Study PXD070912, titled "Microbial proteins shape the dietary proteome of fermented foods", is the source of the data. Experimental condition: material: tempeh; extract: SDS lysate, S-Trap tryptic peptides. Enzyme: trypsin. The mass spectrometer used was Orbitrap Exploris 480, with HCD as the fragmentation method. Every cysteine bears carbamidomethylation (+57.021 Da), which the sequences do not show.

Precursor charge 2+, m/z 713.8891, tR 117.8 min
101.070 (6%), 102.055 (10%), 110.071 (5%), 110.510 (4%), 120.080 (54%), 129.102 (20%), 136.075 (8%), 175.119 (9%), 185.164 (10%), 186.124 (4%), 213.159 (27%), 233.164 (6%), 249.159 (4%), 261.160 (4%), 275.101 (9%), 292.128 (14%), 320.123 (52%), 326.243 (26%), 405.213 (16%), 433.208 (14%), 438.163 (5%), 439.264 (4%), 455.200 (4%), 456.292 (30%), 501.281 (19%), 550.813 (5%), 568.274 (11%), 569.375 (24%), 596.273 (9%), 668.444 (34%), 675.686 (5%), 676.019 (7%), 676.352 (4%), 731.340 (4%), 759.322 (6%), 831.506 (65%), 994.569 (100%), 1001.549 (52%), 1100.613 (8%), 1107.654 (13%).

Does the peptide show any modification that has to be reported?
Yes, the peptide is modified: deamidation on N1.

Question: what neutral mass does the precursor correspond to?
With 1.00728 as the proton mass, (m/z − 1.00728) × 2 = 1425.764 Da.

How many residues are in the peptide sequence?
Number of residues: 12.

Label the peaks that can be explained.
175.119 is y1, 456.292 is y4, 569.375 is y5, 668.444 is y6, 831.506 is y7, 994.569 is y8, 1107.654 is y9, 320.123 is b3, 433.208 is b4, 596.273 is b5, 439.264 is y4-17, 292.128 is a3, 405.213 is a4, 568.274 is a5, 185.164 is internal VL-28, 213.159 is internal VL, 233.164 is internal FI-28, 261.160 is internal FI, 120.080 is imm(F), 136.075 is imm(Y)

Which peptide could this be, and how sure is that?
1. N(+0.98)GFIYYVLPAIR, 0.98